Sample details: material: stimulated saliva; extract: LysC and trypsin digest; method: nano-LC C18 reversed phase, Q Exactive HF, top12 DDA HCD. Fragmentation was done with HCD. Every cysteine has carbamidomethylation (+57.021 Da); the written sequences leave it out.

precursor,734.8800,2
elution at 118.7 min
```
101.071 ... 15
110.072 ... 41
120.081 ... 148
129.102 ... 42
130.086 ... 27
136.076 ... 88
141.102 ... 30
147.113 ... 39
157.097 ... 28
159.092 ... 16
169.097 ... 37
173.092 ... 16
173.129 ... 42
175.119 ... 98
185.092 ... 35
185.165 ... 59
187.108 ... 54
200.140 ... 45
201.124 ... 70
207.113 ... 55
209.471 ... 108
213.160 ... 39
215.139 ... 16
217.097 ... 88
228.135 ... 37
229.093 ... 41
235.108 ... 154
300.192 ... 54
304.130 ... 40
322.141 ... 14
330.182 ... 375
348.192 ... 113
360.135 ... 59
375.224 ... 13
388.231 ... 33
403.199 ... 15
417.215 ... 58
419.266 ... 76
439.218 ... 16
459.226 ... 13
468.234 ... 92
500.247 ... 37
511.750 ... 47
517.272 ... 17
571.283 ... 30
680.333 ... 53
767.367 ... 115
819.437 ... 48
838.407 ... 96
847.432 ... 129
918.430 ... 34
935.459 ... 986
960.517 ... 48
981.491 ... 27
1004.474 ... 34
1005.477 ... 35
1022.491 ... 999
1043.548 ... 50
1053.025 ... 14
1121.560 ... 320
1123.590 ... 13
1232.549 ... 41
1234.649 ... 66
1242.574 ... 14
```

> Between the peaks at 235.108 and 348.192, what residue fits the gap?
Gap 113.084: leucine or isoleucine (L/I), residue mass 113.084.

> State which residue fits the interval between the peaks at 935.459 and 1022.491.
The residue mass of serine (S) is 87.032, which matches the gap of 87.032.

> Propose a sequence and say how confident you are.
1) FSLVSPASYENVR (prob. 99%)

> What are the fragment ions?
| m/z | ion |
|---|---|
| 1022.49 | y9 |
| 935.46 | y8 |
| 330.18 | b3-18 |
| 1121.56 | y10 |
| 235.11 | b2 |
| 120.08 | immonium F |
| 767.37 | y6 |
| 348.19 | b3 |
| 175.12 | y1 |
| 838.41 | y7 |
| 468.23 | y8^2+ |
| 136.08 | immonium Y |
| 217.10 | b2-18 |
| 201.12 | int. SL |
| 1234.65 | y11 |
| 185.17 | int. LV-28 |
| 207.11 | a2 |
| 187.11 | int. VS |
| 300.19 | int. SLV |
| 680.33 | y5 |
| 511.75 | y9^2+ |
| 173.13 | int. SL-28 |
| 304.13 | int. ASY-18 |
| 213.16 | int. LV |
| 500.25 | y4-17 |
| 169.10 | int. PA |
| 185.09 | int. SP |
| 1005.48 | y9-18 M+1 |
| 1004.47 | y9-18 |
| 918.43 | y8-17 |
| 388.23 | y3 |
| 141.10 | int. PA-28 |
| 157.10 | int. SP-28 |
| 517.27 | y4 |
| 322.14 | int. ASY |
| 459.23 | y8-18^2+ |

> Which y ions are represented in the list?
y1, y3, y4, y5, y6, y7, y8, y9, y10 and y11.

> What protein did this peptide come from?
Ras-related C3 botulinum toxin substrate 2 (RAC2, P15153), residues 82 to 94.